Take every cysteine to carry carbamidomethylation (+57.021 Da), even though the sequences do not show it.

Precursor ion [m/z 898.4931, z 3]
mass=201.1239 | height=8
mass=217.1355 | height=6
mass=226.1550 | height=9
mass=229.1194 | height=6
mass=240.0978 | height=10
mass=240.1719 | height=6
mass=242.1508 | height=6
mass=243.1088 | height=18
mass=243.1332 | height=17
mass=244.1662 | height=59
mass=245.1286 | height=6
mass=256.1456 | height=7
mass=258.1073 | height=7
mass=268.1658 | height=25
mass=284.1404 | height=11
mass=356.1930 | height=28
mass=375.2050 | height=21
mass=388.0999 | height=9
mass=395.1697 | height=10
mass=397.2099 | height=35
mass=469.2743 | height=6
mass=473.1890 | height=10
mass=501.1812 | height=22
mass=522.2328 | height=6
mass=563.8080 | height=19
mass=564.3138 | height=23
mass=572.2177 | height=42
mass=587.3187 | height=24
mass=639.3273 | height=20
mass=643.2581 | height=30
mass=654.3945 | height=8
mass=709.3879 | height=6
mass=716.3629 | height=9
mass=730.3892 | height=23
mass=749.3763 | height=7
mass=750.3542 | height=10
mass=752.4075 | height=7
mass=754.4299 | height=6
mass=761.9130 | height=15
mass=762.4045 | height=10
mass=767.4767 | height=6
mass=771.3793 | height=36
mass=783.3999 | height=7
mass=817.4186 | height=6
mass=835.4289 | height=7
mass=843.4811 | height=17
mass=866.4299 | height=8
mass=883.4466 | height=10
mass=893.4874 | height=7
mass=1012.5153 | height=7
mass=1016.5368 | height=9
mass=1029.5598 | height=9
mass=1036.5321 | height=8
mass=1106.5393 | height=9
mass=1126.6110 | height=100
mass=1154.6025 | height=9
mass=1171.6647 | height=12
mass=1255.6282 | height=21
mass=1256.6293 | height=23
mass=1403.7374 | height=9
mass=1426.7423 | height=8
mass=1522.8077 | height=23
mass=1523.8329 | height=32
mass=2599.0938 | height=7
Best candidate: GIKNQLIEQFPGIEPWLNQIMPK
ID confidence: confident, 99%
Alternatives: nothing close
Mods: none; Error: +6.1 ppm; Bond coverage: 11 of 22; Source protein: Malignant T-cell-amplified sequence 1 (MCTS1, Q9ULC4); Location: 24-46; Protein's organism: Homo sapiens; Order not fixed by the main ion series: G1-L6, E8-Q9, P11-I13, N18-I20, P22-K23
Peak annotations:
226.16  y(2)-H2O
244.17  y(2)
268.17  internal PGI
356.19  internal NQL
375.21  y(3)
397.21  internal PGIE
469.27  internal NQLI
563.81  y(9)++
564.31  y(9)++ isotope
639.33  internal PWLNQ
654.39  b(6)
730.39  y(6)
752.41  internal PWLNQI
761.91  y(13)++
767.48  b(7)
835.43  y(14)++
843.48  y(7)
1012.52  y(8)-NH3
1029.56  y(8)
1126.61  y(9)
1154.60  b(10)-NH3
1171.66  b(10)
1255.63  y(10)
1256.63  y(10) isotope
1522.81  y(13)

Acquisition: The sample was taken from Homo sapiens. Experimental condition: material: colon mucosa biopsy (sigmoid); clinical group: healthy control; method: nanoLC C18, Q Exactive Plus, positive DDA, label-free. The sample was digested using trypsin. The peptide ions were fragmented by HCD.